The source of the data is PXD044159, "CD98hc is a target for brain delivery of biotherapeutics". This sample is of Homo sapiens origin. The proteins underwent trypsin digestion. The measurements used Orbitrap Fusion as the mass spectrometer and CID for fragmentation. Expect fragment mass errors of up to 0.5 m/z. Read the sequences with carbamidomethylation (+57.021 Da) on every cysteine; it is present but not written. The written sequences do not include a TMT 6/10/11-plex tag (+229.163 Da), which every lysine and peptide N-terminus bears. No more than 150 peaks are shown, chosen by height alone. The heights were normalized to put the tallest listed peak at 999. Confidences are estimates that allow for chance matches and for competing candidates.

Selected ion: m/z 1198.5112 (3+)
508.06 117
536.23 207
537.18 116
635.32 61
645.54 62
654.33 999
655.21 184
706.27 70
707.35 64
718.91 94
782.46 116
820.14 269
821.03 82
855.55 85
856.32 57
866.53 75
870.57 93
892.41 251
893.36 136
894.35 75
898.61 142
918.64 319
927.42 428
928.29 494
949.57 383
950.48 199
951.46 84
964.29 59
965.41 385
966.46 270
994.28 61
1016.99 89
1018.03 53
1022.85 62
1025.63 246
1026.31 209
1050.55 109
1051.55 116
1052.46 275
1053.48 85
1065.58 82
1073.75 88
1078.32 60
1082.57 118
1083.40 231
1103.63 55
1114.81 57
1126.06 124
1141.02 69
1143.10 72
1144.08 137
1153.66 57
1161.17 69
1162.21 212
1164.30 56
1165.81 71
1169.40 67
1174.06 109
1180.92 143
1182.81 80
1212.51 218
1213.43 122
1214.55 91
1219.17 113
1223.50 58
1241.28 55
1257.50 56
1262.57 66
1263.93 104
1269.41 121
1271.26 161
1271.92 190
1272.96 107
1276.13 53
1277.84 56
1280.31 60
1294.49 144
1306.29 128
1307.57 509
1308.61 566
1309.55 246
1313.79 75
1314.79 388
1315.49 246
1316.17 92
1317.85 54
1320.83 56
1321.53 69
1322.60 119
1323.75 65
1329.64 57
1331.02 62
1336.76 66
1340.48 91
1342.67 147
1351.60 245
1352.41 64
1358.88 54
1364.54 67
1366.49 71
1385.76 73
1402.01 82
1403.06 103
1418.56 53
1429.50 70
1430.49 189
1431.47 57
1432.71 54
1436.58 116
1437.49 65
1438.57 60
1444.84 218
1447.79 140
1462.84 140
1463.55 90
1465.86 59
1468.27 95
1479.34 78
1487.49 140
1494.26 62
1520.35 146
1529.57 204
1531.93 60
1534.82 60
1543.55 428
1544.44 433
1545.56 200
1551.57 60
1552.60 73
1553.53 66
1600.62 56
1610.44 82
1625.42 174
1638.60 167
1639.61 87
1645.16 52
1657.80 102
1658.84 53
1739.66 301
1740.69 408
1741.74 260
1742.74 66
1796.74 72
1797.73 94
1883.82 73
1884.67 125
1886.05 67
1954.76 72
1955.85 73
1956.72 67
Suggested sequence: DYPTCVSCGCN[Deamidated]PVGSASDEPCTGPCVCK
Confidence in the match: leaning, 70%
Other contenders: DYPTCVSCGCNPVGSASDEPCTGPCVCK as its M+1 isotope [doubtful, 10%]
The extra dalton could be deamidation or an isotope peak.
What each peak is (top candidate): 536.23 = y2+ | 635.32 = y3+ | 654.33 = y9++ | 706.27 = b4+ | 718.91 = y10++ | 855.55 = y13++ | 892.41 = y5+ | 893.36 = y5+ M+1 | 927.42 = y15++ | 949.57 = y6+ | 950.48 = y6+ M+1 | 965.41 = b6+ | 966.46 = b6+ M+1 | 1025.63 = y17++ | 1050.55 = y7+ | 1052.46 = b7+ | 1053.48 = b7+ M+1 | 1083.40 = y18++ | 1144.08 = b19++ | 1212.51 = b8+ | 1213.43 = b8+ M+1 | 1269.41 = b9+ | 1307.57 = y9+ | 1314.79 = y22++ | 1342.67 = b23-H2O++ | 1351.60 = b23++ | 1364.54 = y23++ | 1429.50 = b10+ | 1436.58 = y10+ | 1437.49 = y10+ M+1 | 1444.84 = y24++ | 1529.57 = b26++ | 1543.55 = y26++ | 1551.57 = y11+ | 1600.62 = b27-H2O++ | 1625.42 = y27++ | 1638.60 = y12+ | 1639.61 = y12+ M+1 | 1740.69 = b13+ | 1741.74 = b13+ M+1 | 1796.74 = y14+ | 1797.73 = b14+ | 1884.67 = b15+